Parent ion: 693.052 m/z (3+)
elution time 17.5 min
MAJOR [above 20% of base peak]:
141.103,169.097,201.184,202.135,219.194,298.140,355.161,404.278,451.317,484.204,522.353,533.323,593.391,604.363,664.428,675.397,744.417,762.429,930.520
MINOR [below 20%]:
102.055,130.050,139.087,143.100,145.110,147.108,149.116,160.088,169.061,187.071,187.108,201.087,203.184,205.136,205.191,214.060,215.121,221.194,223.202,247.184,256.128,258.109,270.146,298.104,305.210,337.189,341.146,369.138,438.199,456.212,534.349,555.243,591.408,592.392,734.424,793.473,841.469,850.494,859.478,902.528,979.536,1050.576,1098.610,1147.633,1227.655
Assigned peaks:
930.520 b(7)
169.097 int PA
522.353 y(2)
451.317 y(1)
298.140 int PAE
762.429 b(5)
141.103 int PA-CO
593.391 y(3)
675.397 b(4)
744.417 b(5)-H2O
404.278 b(1)
533.323 b(2)
664.428 y(4)
484.204 int PAEGE
355.161 int PAEG
604.363 b(3)
187.071 int EG
850.494 y(6)
305.210 intact tag
201.087 int EA
902.528 a(7)
793.473 y(5)
258.109 int AEG
102.055 imm E
555.243 int PAEGEA
1098.610 b(9)
979.536 y(7)
1147.633 y(9)
841.469 b(6)-H2O
169.061 int EG-H2O
859.478 b(6)
1050.576 y(8)
1227.655 b(10)
256.128 int ASP
337.189 int PAPA
Best match: [iTRAQ8plex]-VEAASPAPAEGEAAAK[iTRAQ8plex]
Confidence: 0.99
Runners-up: none in contention
Elemental formula: C76[13C]14H149N23[15N]2O30
Calculated mass: 2076.1313 Da
Cleavages seen: 15 of 15
Protein: Myristoylated alanine-rich C-kinase substrate (A0A3Q1FGA3)
Residues: 89-104
Protein's organism: Acanthochromis polyacanthus
Neutral mass: 2076.134 Da

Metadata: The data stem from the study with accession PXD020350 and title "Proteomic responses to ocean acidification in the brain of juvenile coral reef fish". Species of origin: Acanthochromis polyacanthus. The study examines how elevated CO2 (short-term, long-term developmental and inter-generational exposure) affects the brain proteome of 5-week-old juvenile spiny damselfish whose parents were either behaviourally sensitive or tolerant to elevated CO2. Pools of three brains per treatment and parental phenotype were labelled with iTRAQ 8-plex, giving two experiments (two family lines) each mixing four CO2 treatments for two parental phenotypes. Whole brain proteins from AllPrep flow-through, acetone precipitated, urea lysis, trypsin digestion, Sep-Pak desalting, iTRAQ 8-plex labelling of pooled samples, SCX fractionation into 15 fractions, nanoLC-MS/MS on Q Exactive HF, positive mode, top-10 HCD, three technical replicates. Conditions of this sample: material: whole brain; time: juvenile, 5 weeks old; extract: protein, tryptic peptides, SCX fractionated; mixed channels: control and elevated CO2 (short-term, long-term, inter-generational) for sensitive and tolerant parental phenotypes. Proteolytic enzyme: trypsin. What were the spectra measured on? Q Exactive HF.